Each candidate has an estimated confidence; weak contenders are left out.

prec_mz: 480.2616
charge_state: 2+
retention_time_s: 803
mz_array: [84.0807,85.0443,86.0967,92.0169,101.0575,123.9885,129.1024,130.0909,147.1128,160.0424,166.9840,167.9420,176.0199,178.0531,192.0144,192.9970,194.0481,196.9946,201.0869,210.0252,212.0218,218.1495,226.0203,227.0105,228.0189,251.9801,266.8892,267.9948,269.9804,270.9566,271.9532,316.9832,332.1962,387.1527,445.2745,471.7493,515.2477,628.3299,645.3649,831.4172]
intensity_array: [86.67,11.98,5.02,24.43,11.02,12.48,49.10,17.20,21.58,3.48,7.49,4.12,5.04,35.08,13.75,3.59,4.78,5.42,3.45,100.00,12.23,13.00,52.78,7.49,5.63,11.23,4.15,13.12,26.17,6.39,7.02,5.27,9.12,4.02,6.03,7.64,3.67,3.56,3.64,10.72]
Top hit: KGEAELNAK
Estimated probability: 0.90
Lower-ranked matches: none close
PTMs: none
Monoisotopic mass: 958.5084 Da
Explained intensity: 34%
Bond coverage: 6 of 8
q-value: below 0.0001
Protein match: Pneumococcal surface protein A (pspA, A0A0H2UMZ8)
Protein positions: 253-261
Assignments: 84.0807 -> immonium K-NH3, 86.0967 -> immonium L/I, 129.1024 -> y1-H2O, 147.1128 -> y1, 218.1495 -> y2, 332.1962 -> y3, 445.2745 -> y4, 471.7493 -> parent-NH3++, 515.2477 -> b5, 628.3299 -> b6, 645.3649 -> y6, 831.4172 -> y8

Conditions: Species sampled: Streptococcus pneumoniae TIGR4. Recorded for this sample: strain: TIGR4; material: purified 70S ribosome; genotype: wild type; extract: in-gel trypsin digest, three gel slices. Enzyme used for proteolysis: trypsin. Instrument used: Q Exactive HF.